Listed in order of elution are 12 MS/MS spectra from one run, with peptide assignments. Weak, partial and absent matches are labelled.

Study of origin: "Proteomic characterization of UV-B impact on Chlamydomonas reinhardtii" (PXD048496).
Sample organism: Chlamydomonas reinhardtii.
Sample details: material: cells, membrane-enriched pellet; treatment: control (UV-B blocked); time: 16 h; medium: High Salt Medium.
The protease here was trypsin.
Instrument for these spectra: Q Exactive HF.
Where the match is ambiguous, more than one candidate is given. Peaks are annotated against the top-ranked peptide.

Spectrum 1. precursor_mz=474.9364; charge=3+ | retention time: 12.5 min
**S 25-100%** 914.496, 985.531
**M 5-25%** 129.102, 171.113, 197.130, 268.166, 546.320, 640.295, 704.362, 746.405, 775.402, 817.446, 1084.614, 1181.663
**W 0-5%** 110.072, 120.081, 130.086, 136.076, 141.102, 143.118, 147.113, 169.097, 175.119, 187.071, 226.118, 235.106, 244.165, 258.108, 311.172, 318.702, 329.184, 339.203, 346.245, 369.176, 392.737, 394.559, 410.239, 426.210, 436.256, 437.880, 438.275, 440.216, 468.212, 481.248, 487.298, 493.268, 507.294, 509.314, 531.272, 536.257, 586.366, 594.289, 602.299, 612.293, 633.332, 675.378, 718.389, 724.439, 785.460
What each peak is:
147.11 → y1
346.25 → y3
546.32 → y5
675.38 → y6
746.41 → y7
817.45 → y8
914.50 → y9
985.53 → y10
493.27 → y10(2+)
1084.61 → y11
1181.66 → y12
394.56 → y12(3+)
171.11 → b2
339.20 → b4
438.28 → b5
509.31 → b6
129.10 → y1-18
130.09 → y1-17
329.18 → y6-18(2+)
143.12 → a2
141.10 → internal AP-28
169.10 → internal AP
197.13 → internal PV
268.17 → internal APV
311.17 → internal APAA
369.18 → internal PAAE
436.26 → internal PVAPA
440.22 → internal PAAEA
507.29 → internal PVAPAA
First choice: VAAPVAPAAEAEAKK
Probability: 0.99
Mods: none
From protein: malate dehydrogenase (NADP(+)) (NADP-mdh, Q9FNS5)
Observed mass: 1421.787 Da

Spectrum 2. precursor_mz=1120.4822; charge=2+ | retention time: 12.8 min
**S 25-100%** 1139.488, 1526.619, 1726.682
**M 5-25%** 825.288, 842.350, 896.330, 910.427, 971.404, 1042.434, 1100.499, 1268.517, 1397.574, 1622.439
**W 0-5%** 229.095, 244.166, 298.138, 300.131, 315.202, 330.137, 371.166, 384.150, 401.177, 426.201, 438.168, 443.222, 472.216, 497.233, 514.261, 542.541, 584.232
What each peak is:
244.17 → y2
315.20 → y3
842.35 → y8
971.40 → y9
1042.43 → y10
1139.49 → y11
1268.52 → y12
1397.57 → y13
1526.62 → y14
1726.68 → y16
443.22 → b4
514.26 → b5
426.20 → b4-17
497.23 → b5-17
229.10 → internal NN
298.14 → internal EPA
300.13 → internal NNA
371.17 → internal NNAA
401.18 → internal TNNA
First choice: ITNNAAEEEEPAED(-h2o)DGEEAPK
Probability: 0.35
Other possibilities: ITNNAAEEEEPAEDD(-h2o)GEEAPK (0.35); ITNNAAEEEEPAEDDGE(-h2o)EAPK (0.05); ITNNAAEEEEPAEDDGEE(-h2o)APK (0.05)
The fragments leave the site open.
From protein: Plastid lipid-associated protein/fibrillin conserved domain-containing protein (CHLRE_07g325736v5, A0A2K3DJF7)
Observed mass: 2238.950 Da

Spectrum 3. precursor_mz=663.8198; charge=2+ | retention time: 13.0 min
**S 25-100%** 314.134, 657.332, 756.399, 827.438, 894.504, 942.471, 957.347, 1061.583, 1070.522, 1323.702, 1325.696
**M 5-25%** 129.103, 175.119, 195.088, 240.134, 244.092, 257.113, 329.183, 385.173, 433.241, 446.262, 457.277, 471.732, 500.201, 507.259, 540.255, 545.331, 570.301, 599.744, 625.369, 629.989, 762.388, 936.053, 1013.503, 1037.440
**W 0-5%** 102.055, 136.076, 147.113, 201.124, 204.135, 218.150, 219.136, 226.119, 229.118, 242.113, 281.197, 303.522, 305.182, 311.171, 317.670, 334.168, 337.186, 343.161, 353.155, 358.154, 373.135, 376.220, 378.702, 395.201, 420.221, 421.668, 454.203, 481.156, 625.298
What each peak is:
147.11 → y1
204.14 → y2
305.18 → y3
376.22 → y4
433.24 → y5
570.30 → y6
657.33 → y7
756.40 → y8
378.70 → y8(2+)
827.44 → y9
942.47 → y10
471.73 → y10(2+)
1013.50 → y11
507.26 → y11(2+)
1070.52 → y12
257.11 → b2
314.13 → b3
385.17 → b4
500.20 → b5
129.10 → y1-18
229.12 → a2
195.09 → internal HG
244.09 → internal GAD
343.16 → internal VGAD
353.16 → internal SHGA
395.20 → internal AVSH
102.06 → immonium E
First choice: (fo)-EVGADAVSHGATGK
Probability: 0.90
Mods: formylation on the N-terminus
From protein: argininosuccinate synthase (CHLRE_09g416050v5, A8J506)
Observed mass: 1325.625 Da

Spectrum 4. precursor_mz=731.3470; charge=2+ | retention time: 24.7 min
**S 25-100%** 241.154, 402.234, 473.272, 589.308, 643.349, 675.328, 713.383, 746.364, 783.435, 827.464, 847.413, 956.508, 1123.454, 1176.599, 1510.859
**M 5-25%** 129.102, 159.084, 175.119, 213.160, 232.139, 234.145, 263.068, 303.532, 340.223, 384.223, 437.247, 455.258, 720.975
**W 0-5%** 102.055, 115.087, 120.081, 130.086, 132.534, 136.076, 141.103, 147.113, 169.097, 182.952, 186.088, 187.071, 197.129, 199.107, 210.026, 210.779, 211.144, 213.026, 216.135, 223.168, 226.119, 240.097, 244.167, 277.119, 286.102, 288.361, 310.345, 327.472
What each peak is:
147.11 → y1
234.15 → y2
402.23 → y4
473.27 → y5
675.33 → y7
746.36 → y8
847.41 → y9
241.15 → b2
340.22 → b3
129.10 → y1-18
130.09 → y1-17
216.14 → y2-18
384.22 → y4-18
213.16 → a2
First choice: (fo)-VIVDC(cam)TASDAPASK
Probability: 0.90
Mods: formylation on the N-terminus and carbamidomethylation on C5
From protein: ACT domain-containing protein (CHLRE_18g749447v5, A0A2K3CNJ5)
Observed mass: 1460.679 Da

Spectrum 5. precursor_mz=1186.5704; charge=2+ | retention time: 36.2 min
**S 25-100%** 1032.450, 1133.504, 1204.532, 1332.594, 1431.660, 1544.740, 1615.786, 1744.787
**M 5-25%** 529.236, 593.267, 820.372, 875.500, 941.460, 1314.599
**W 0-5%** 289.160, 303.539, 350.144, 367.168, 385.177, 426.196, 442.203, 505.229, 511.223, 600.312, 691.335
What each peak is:
289.16 → y2
505.23 → y4
691.34 → y6
820.37 → y7
1032.45 → y9
1133.50 → y10
1204.53 → y11
1332.59 → y12
1431.66 → y13
1544.74 → y14
1615.79 → y15
385.18 → b3
442.20 → b4
529.24 → b5
941.46 → b9
1314.60 → y12-18
367.17 → b3-18
511.22 → b5-18
First choice: (fo)-NNKGSVEAIVQATPDEVSSENR
Probability: 0.85
Mods: formylation on the N-terminus
From protein: Chlorophyll a-b binding protein CP29 (Lhcb4, Q93WD2)
Observed mass: 2371.126 Da

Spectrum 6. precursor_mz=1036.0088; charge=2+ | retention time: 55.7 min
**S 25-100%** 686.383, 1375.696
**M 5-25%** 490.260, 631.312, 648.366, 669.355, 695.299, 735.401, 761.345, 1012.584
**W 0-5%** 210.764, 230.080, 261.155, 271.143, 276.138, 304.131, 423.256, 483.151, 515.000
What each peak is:
423.26 → y3
648.37 → y5
735.40 → y6
1375.70 → y12
695.30 → b6
631.31 → y11-17(2+)
304.13 → internal M(ox)GV
483.15 → internal DYM(ox)G
First choice: LDYM(ox)GVPAC(cam)LAQSPQLYK with an M+1 precursor
Probability: 0.60
Observed mass: 2070.003 Da (M+1 peak)

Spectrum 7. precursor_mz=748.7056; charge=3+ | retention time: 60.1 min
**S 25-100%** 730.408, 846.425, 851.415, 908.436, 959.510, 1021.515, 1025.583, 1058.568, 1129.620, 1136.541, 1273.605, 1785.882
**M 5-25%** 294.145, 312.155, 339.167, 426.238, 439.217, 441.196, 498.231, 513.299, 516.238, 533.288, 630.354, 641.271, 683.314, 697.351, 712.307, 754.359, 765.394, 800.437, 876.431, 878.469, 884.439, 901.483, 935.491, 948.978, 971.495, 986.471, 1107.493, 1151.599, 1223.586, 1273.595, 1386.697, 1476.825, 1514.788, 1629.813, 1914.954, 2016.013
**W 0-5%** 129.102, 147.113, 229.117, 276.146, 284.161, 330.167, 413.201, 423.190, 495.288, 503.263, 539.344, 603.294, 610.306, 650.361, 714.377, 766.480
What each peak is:
147.11 → y1
439.22 → y3
641.27 → y5
754.36 → y6
851.42 → y7
908.44 → y8
1021.52 → y9
1136.54 → y10
1273.61 → y11
1386.70 → y12
1514.79 → y13
1629.81 → y14
1785.88 → y16
1914.95 → y17
2016.01 → y18
229.12 → b2
330.17 → b3
516.24 → b5
971.50 → b9
1223.59 → b11
697.35 → b13(2+)
129.10 → y1-18
884.44 → y16-18(2+)
948.98 → y17-18(2+)
312.16 → b3-18
441.20 → b4-18
712.31 → b7-18
603.29 → b11-18(2+)
413.20 → internal PLSD
First choice: (fo)-LSTEGVDKIHDLGPLSDYEK
Probability: 0.85
Mods: formylation on the N-terminus
Observed mass: 2243.095 Da

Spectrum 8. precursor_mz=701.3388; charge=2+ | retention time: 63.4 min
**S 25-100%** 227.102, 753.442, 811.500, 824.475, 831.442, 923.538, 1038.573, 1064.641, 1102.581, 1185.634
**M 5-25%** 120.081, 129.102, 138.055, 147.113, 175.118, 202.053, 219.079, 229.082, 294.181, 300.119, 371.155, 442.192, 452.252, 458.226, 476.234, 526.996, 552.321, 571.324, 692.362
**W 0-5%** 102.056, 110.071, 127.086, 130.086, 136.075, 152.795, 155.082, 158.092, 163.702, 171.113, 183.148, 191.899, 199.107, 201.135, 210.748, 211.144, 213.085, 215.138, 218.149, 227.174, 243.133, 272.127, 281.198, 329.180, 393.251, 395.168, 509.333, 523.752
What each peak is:
147.11 → y1
476.23 → y4
831.44 → y7
229.08 → b2
300.12 → b3
371.16 → b4
442.19 → b5
129.10 → y1-18
130.09 → y1-17
329.18 → y3-18
458.23 → y4-18
272.13 → a3
102.06 → immonium E
First choice: (fo)-EAAAAEELIEAEK
Probability: 0.90
Mods: formylation on the N-terminus
From protein: Uncharacterized protein (CHLRE_06g278255v5, A0A2K3DPC8)
Observed mass: 1400.663 Da

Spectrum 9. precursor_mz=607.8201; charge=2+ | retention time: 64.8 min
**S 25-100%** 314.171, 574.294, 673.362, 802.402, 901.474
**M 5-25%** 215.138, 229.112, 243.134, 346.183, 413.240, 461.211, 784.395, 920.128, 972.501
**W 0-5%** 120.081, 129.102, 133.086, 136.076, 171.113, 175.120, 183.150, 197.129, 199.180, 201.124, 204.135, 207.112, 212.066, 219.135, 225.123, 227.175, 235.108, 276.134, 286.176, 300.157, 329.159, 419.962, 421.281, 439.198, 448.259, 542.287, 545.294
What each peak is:
175.12 → y1
346.18 → y3
461.21 → y4
574.29 → y5
673.36 → y6
802.40 → y7
901.47 → y8
243.13 → b2
314.17 → b3
413.24 → b4
542.29 → b5
329.16 → y3-17
784.40 → y7-18
225.12 → b2-18
215.14 → a2
286.18 → a3
171.11 → internal AV
300.16 → internal AVE
First choice: (fo)-TIAVEVLDNGR
Probability: 0.85
Mods: formylation on the N-terminus
From protein: Pherophorin-C3 protein (CHLRE_06g278162v5, Q3HTK4)
Observed mass: 1213.626 Da

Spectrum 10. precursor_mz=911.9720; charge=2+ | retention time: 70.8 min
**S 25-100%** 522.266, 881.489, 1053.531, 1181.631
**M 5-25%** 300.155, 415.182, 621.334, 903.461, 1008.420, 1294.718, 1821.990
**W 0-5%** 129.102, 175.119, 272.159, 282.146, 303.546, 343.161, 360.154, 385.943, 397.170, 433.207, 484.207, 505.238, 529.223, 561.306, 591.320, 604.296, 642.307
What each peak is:
175.12 → y1
522.27 → y4
621.33 → y5
881.49 → y7
1053.53 → y9
1181.63 → y10
591.32 → y10(2+)
1294.72 → y11
300.16 → b3
415.18 → b4
529.22 → b5
642.31 → b6
505.24 → y4-17
282.15 → b3-18
397.17 → b4-18
272.16 → a3
903.46 → precursor-17(2+)
343.16 → internal LDN
433.21 → internal GDFL
First choice: (fo)-GTLDNIKGDFLVPSYR
Probability: 0.85
Mods: formylation on the N-terminus
From protein: Uncharacterized protein (CHLRE_09g396213v5, A8J0E4)
Observed mass: 1821.929 Da

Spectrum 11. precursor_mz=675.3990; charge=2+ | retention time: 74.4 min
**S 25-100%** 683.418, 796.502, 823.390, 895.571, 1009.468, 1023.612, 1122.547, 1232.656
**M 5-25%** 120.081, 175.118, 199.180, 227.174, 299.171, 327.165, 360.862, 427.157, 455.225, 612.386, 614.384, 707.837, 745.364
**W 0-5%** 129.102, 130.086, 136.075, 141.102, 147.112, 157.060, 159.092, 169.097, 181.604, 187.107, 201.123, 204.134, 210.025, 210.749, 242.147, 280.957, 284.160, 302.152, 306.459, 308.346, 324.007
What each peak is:
175.12 → y1
683.42 → y6
796.50 → y7
895.57 → y8
157.06 → b2
327.17 → b4
455.23 → b5
299.17 → a4
141.10 → internal PA-28
169.10 → internal PA
242.15 → internal LQ
First choice: (fo)-AGGLQVLPAVIQR
Probability: 0.85
Mods: formylation on the N-terminus
From protein: V-type proton ATPase subunit H (CHLRE_01g027800v5, A8HQ97)
Observed mass: 1348.783 Da

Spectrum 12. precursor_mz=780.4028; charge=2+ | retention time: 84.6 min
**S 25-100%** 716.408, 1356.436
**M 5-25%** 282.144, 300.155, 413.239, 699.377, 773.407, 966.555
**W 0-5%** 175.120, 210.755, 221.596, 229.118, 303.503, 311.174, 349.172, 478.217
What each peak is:
349.17 → y3
478.22 → y4
773.41 → y7
229.12 → b2
300.16 → b3
413.24 → b4
282.14 → b3-18
311.17 → internal NPV
First choice: (fo)-LSALIM(ox)NPVVESDK
Probability: 0.40
Observed mass: 1558.791 Da